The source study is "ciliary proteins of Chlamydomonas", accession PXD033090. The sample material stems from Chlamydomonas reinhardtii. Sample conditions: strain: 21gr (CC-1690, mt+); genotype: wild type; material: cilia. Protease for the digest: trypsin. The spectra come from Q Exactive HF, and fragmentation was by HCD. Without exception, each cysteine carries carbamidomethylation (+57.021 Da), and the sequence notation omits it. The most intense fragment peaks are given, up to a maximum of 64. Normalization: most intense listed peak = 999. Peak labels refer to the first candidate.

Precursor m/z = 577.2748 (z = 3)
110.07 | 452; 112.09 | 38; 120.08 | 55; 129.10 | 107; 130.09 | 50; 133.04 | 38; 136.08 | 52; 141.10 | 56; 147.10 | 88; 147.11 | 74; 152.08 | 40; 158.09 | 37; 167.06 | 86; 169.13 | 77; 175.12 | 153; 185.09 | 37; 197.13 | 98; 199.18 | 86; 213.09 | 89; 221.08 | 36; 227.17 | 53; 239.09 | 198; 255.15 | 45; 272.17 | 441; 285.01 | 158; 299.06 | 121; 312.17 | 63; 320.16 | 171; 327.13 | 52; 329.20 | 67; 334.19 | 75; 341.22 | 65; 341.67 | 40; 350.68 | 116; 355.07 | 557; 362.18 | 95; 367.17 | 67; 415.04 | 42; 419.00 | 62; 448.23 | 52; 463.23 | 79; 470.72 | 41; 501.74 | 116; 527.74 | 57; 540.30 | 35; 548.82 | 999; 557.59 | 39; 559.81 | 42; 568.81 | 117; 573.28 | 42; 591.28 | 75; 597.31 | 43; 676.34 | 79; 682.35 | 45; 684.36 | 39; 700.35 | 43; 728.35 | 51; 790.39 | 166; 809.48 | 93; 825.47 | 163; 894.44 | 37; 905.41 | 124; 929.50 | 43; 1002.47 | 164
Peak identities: y_1 +R = 175.12 | y_3 +CL = 448.23 | y_5 +VE = 676.34 | y_6 +N = 790.39 | y_7 +D = 905.41 | y_8 +P = 1002.47 | y_8^2+ = 501.74 | b_3 +(pyro)-QIH = 362.18 | b_4 +T = 463.23 | b_5 +Q = 591.28 | b_6 +H = 728.35 | b_8^2+ +PD = 470.72 | b_9^2+ +N = 527.74 | y_1-NH3 = 158.09 | b_5-H2O = 573.28 | a_2 = 197.13 | a_3 = 334.19 | a_6 = 700.35 | int. PDN = 327.13 | int. HTQ = 367.17 | imm H = 110.07 | imm R-NH3 = 112.09 | imm C(cam) = 133.04
Assignment: (pyro)-QIHTQHPDNVECLR
Certainty: 99%
Modified residues: cyclisation to pyroglutamate on the N-terminus | Elemental formula: C72H112N24O24S | Precursor mass error: +1.4 ppm | Precursor neutral mass: 1728.803 Da | Stretches of unproven order: Q1-H3, V10-E11, C12-L13